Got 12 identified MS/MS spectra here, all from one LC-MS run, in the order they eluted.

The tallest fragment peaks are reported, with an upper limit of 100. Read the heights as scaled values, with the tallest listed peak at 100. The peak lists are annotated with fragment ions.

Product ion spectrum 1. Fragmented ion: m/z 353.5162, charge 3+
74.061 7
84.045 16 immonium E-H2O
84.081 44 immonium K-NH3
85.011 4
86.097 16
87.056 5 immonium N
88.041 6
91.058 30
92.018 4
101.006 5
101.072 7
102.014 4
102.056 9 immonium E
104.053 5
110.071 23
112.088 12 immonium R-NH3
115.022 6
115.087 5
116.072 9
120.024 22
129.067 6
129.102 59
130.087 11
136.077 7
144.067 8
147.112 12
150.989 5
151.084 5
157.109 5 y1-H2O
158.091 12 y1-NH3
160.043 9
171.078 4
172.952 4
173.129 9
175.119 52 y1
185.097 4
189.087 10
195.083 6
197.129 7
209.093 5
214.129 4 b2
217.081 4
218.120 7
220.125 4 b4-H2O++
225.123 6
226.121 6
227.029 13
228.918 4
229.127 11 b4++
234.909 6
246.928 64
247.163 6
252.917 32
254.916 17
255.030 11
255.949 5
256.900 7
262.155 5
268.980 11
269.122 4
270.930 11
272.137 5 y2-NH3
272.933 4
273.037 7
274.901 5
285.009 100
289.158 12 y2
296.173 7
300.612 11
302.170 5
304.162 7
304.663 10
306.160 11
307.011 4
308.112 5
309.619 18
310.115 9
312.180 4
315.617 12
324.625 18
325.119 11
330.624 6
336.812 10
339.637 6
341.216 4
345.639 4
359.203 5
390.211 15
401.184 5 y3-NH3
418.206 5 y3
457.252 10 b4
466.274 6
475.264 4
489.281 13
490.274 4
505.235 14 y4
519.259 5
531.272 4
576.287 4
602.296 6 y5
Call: RGKDPSENR (0.90)
Theoretical neutral mass: 1057.5265 Da | Intensity explained: 21% | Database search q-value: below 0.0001 | Organism: Mus musculus | Observed mass: 1057.527 Da | Order not shown by the fragments: R1-G2, K3-D4

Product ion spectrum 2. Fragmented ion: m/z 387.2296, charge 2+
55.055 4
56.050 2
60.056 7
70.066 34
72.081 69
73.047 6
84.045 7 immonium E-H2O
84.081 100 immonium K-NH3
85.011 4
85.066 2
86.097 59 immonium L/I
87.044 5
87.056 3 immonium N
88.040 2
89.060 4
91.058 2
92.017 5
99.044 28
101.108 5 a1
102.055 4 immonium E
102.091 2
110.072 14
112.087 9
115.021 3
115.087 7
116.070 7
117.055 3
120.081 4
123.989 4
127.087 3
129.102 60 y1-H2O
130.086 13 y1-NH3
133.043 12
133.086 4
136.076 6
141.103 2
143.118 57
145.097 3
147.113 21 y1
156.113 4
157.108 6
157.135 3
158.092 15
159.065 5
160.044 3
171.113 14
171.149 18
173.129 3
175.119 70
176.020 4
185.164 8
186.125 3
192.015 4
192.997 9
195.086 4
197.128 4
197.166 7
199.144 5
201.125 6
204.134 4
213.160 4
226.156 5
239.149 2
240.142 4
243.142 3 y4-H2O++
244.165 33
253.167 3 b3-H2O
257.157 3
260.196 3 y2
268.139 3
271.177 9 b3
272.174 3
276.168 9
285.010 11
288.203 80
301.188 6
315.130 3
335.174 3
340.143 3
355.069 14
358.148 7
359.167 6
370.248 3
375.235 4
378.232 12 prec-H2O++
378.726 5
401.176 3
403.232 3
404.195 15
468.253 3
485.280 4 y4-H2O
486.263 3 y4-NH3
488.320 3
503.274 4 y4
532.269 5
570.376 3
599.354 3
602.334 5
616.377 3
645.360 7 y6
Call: KAAENIK (0.85)
Theoretical neutral mass: 772.4443 Da | Intensity explained: 29% | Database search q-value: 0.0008 | Organism: Mus musculus | Observed mass: 772.445 Da | Order not shown by the fragments: E4-N5

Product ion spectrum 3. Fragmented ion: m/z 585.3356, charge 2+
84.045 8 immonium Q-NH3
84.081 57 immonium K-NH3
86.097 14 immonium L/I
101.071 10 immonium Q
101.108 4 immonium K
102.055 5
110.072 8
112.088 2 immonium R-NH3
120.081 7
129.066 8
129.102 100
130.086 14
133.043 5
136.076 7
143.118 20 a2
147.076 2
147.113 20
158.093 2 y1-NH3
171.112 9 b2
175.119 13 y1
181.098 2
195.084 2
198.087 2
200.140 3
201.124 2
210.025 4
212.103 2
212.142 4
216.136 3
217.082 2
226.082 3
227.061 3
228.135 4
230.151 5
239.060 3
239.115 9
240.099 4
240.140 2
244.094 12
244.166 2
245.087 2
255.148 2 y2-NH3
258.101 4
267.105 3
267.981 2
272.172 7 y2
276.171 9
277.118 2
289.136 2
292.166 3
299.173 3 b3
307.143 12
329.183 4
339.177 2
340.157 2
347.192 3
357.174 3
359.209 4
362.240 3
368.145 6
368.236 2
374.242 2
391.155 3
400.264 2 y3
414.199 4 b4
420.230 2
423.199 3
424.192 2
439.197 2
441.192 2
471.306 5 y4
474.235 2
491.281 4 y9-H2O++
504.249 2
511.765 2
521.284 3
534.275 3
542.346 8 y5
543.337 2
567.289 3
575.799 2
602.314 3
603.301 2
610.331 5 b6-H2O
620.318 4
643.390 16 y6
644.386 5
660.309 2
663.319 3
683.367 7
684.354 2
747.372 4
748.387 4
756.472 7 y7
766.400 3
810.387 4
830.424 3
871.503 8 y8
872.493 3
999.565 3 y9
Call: AVQDITAAKPR (0.99)
Theoretical neutral mass: 1168.6564 Da | Intensity explained: 35% | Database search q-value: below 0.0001 | Observed mass: 1168.657 Da | Order not shown by the fragments: A1-V2
Likely interfering peptide: KTKFENLC(cam)K/2 at m/z 584.31, with y1 147.113, b2 230.151, y2 307.143, y3 420.230, y4 534.275, y5 663.319, y6 810.387

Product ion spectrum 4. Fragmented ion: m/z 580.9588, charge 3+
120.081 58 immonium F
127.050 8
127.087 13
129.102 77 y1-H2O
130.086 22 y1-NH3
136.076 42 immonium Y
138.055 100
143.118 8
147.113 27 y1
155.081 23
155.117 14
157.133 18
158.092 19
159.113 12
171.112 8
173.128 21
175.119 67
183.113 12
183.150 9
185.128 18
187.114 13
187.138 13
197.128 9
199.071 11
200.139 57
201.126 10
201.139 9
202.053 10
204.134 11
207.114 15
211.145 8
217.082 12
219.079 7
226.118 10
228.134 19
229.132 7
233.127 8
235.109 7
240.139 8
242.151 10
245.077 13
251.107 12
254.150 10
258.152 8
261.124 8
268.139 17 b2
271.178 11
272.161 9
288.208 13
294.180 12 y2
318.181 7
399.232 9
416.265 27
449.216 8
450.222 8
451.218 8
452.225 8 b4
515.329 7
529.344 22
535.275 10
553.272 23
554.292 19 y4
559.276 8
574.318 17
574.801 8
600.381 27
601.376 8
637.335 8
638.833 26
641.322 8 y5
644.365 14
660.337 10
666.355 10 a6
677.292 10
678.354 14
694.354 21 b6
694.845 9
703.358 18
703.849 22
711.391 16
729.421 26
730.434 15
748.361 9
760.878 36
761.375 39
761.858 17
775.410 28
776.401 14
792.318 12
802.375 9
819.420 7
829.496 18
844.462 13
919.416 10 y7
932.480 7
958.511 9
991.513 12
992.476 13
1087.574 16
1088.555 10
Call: (pyro)-QRPSEIKDYSPYFK (0.90)
Theoretical neutral mass: 1739.8519 Da | Intensity explained: 20% | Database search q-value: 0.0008 | Organism: Homo sapiens | Observed mass: 1739.855 Da | Order not shown by the fragments: Q1-R2, P3-S4, E5-I6, D8-Y9, P11-Y12

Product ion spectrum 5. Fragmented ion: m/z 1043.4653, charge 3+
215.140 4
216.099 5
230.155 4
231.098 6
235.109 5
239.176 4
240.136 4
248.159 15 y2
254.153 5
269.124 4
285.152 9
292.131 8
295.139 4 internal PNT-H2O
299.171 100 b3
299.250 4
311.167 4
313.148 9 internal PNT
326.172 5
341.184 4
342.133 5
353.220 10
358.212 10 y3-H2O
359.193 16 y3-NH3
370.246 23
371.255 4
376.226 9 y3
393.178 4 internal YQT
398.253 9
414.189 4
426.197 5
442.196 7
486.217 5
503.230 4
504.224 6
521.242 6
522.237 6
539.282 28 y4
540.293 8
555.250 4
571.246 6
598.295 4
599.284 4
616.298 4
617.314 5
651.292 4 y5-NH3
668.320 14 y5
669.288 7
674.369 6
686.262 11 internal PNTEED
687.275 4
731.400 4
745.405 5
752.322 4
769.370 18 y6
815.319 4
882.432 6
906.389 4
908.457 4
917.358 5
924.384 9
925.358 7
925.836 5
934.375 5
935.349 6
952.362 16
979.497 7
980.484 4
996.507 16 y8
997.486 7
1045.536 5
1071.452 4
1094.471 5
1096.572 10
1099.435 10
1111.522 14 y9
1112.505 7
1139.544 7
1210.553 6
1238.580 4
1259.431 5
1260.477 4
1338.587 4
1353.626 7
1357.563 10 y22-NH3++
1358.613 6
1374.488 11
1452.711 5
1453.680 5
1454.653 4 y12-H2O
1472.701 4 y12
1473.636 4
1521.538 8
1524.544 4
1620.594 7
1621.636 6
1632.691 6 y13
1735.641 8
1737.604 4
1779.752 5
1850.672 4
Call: IANVPNTEEDEHFC(cam)DFVDNLTEYQTK (0.90)
Theoretical neutral mass: 3127.3717 Da | Intensity explained: 38% | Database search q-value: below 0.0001 | Organism: Mus musculus | Observed mass: 3127.374 Da | Order not shown by the fragments: I1-N3, V4-F13, D15-V17, N19-L20, T25-K26

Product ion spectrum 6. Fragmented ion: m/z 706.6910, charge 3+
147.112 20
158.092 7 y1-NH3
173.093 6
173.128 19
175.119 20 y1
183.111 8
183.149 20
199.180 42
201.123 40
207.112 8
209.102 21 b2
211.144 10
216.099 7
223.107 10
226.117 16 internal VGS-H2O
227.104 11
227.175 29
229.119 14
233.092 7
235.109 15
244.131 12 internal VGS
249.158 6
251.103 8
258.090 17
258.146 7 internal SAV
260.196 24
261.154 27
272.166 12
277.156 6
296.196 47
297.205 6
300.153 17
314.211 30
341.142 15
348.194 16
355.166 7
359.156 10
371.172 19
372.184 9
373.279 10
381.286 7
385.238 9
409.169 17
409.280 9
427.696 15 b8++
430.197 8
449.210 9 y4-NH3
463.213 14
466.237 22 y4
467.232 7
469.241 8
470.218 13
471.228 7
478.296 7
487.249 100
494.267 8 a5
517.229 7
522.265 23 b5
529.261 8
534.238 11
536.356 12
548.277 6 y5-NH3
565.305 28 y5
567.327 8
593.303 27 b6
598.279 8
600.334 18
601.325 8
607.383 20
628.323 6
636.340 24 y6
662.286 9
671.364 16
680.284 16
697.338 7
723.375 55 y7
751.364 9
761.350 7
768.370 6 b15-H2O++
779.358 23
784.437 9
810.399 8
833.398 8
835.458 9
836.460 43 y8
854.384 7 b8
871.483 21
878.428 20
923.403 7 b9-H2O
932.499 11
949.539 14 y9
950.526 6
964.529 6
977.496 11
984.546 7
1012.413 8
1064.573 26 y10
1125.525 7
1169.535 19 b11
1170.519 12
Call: HAAEIANM(ox)SLDILSAVGSFR (0.99)
Theoretical neutral mass: 2117.0575 Da | Intensity explained: 28% | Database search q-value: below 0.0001 | Organism: Mus musculus | Observed mass: 2117.051 Da | Order not shown by the fragments: H1-A2, A3-I5, N7-M8, S9-L10, G17-F19
Likely interfering peptide: YSADKDVVVLTSGHTGGVAEDIAYILK/4 at m/z 706.12, with y1 147.112, b2 251.103, y2 260.196, y3 373.279, y5 607.383, b6 680.284, b7 779.358, b8 878.428, y8 964.529, b9 977.496

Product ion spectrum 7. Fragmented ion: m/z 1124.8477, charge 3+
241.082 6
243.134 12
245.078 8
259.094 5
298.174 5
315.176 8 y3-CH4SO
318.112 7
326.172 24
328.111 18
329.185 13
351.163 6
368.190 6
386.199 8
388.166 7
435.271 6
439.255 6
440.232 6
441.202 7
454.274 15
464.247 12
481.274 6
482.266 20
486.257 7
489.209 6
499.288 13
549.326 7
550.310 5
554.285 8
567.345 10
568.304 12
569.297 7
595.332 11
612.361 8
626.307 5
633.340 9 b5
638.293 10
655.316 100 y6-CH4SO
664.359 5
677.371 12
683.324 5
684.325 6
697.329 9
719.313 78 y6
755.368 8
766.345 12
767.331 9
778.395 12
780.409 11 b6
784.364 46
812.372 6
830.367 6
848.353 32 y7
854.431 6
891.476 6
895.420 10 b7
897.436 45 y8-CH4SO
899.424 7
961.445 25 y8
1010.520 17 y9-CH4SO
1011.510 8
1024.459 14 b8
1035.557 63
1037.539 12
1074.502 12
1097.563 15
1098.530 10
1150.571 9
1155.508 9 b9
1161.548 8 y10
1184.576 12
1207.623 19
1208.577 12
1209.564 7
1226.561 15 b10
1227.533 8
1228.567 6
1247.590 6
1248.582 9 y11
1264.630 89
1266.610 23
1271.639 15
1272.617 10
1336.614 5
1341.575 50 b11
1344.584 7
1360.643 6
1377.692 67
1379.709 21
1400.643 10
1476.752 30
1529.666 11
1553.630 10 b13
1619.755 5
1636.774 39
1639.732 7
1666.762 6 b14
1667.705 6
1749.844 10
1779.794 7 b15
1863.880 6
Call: KTQQFFDEMADPDLLEESSSLLEPNEM(ox)GR (0.99)
Theoretical neutral mass: 3371.5174 Da | Intensity explained: 31% | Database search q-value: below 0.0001 | Observed mass: 3371.521 Da | Order not shown by the fragments: K1-F5, P12-D13, E16-S18, S20-L21, P24-R29

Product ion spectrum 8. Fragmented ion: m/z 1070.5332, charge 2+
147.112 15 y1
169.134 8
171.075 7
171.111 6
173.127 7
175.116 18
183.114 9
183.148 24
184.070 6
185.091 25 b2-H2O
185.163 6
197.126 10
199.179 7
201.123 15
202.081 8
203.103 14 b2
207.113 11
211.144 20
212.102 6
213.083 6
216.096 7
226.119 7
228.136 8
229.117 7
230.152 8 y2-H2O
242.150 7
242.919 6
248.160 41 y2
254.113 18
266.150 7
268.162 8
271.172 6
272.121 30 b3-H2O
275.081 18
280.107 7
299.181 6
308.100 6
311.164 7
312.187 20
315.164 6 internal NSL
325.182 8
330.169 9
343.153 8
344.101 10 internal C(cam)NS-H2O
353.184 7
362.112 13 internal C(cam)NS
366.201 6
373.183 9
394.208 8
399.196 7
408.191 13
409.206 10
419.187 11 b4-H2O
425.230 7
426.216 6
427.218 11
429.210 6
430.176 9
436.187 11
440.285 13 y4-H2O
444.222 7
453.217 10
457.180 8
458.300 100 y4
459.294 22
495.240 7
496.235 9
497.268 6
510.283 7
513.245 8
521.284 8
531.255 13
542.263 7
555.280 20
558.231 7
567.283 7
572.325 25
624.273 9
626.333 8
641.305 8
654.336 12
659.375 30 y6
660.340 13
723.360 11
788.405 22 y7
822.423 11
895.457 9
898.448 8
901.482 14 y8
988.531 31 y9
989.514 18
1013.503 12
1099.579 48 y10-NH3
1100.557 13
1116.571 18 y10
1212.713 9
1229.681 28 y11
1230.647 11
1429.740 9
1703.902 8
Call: TTSFC(cam)NSLIQSLESNPLTK (0.99)
Theoretical neutral mass: 2139.0518 Da | Intensity explained: 38% | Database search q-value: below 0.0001 | Organism: Mus musculus | Observed mass: 2139.052 Da | Order not shown by the fragments: S3-L8, S14-N15, P16-L17

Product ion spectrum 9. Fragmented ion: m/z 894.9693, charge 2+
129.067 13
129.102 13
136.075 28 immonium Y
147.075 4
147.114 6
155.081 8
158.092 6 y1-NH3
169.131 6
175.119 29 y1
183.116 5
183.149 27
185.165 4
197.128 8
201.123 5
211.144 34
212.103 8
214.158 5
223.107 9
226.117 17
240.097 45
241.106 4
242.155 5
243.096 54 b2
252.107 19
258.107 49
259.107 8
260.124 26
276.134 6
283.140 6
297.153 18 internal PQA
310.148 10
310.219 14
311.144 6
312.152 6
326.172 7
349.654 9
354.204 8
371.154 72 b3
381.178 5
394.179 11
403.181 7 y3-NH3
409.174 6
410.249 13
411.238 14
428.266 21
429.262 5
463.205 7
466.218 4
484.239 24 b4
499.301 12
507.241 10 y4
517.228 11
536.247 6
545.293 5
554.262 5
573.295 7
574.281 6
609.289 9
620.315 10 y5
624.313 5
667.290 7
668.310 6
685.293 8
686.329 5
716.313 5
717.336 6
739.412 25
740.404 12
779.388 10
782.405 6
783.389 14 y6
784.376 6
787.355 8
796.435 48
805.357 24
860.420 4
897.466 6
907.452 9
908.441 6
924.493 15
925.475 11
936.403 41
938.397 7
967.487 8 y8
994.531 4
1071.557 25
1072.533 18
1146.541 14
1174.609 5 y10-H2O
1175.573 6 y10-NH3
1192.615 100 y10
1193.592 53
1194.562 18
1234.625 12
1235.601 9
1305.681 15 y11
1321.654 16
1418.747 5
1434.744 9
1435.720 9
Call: (ac)-AEQLLPQALYLSNMR (0.99)
Theoretical neutral mass: 1787.9240 Da | Intensity explained: 28% | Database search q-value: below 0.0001 | Organism: Mus musculus | Observed mass: 1787.924 Da | Order not shown by the fragments: A1-E2, P6-Q7, A8-L9, S12-M14

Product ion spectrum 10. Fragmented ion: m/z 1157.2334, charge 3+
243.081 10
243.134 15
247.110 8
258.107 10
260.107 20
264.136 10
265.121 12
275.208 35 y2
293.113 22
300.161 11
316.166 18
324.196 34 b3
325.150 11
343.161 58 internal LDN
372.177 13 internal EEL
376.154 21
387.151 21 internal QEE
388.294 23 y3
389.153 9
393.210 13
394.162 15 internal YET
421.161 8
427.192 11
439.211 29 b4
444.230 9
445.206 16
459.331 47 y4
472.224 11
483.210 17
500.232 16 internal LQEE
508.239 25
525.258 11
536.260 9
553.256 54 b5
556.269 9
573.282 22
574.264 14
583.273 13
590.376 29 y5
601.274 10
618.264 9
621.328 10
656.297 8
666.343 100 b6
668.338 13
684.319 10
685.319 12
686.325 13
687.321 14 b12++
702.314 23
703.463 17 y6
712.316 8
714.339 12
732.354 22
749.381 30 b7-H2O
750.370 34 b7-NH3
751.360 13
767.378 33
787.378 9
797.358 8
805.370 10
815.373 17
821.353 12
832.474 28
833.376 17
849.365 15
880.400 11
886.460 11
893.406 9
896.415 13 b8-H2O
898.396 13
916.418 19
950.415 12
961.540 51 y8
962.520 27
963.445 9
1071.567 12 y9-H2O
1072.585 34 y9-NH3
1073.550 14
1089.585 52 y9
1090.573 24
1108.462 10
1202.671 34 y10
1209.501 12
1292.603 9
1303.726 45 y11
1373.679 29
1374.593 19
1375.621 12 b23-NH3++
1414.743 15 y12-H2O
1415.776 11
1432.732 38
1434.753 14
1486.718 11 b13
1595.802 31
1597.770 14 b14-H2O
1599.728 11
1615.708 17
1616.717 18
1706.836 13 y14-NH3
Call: (pyro)-QVLDNLTM(ox)EKSDLEMQYETLQEELMALKK (0.95)
Theoretical neutral mass: 3468.6714 Da | Intensity explained: 45% | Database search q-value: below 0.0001 | Organism: Homo sapiens | Observed mass: 3468.678 Da | Order not shown by the fragments: Q1-L3, T7-D12, E14-E18

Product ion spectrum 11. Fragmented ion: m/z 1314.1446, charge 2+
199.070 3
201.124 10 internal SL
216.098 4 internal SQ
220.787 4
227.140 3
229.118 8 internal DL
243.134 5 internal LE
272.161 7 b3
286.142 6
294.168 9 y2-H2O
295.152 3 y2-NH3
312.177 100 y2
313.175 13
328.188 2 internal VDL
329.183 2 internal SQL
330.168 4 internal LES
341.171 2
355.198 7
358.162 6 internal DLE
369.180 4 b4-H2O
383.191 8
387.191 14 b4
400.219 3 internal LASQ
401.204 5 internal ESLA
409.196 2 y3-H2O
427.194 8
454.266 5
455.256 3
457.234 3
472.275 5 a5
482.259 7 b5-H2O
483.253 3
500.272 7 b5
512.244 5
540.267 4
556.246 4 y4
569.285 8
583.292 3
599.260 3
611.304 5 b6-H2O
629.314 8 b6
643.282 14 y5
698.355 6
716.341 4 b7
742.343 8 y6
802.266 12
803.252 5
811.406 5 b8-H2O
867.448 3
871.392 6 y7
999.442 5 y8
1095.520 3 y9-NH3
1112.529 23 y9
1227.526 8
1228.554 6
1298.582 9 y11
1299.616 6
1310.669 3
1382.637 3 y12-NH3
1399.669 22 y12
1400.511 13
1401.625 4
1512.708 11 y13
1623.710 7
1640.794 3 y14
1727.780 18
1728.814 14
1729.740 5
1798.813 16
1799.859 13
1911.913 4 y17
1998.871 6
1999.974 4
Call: TAVDLESLASQLTADLQEVSEDHR (0.99)
Theoretical neutral mass: 2626.2722 Da | Intensity explained: 59% | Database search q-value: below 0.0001 | Organism: Mus musculus | Observed mass: 2626.275 Da | Order not shown by the fragments: T1-V3, L8-S10, A14-D15, E21-D22, H23-R24

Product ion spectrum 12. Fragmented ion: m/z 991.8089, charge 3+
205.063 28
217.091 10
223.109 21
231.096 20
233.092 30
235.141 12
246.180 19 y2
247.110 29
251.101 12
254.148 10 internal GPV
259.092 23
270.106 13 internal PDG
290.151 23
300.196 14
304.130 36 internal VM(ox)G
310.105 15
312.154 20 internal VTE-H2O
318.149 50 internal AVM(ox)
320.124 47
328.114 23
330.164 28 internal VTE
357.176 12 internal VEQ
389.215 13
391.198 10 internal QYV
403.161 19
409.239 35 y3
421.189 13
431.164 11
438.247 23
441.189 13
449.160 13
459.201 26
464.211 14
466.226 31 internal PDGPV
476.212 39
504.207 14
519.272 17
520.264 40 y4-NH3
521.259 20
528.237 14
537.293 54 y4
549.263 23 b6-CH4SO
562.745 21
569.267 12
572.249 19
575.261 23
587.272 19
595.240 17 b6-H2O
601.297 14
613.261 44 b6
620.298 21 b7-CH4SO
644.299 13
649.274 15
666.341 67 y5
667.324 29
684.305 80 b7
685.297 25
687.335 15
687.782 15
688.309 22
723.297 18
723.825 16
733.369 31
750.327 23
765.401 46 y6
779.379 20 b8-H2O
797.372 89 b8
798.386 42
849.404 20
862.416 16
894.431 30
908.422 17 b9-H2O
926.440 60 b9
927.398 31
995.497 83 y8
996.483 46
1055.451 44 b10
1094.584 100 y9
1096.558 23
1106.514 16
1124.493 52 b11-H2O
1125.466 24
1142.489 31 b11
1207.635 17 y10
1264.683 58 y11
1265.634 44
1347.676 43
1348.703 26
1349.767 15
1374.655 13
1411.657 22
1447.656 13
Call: M(ox)PDGPVALEESYSAVM(ox)GIVTEVEQYVK (0.99)
Theoretical neutral mass: 2972.4035 Da | Intensity explained: 48% | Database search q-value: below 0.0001 | Organism: Mus musculus | Observed mass: 2972.405 Da | Order not shown by the fragments: M1-V6, Y12-M16, T20-E21, V26-K27

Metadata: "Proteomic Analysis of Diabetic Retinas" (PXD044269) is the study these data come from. The specimen is from Mus musculus. Conditions of this sample: strain: C57BL/6J; material: retina; extract: global proteome (no glycan enrichment). Digestion protease: trypsin. How were the spectra acquired? On LTQ Orbitrap Velos, using HCD.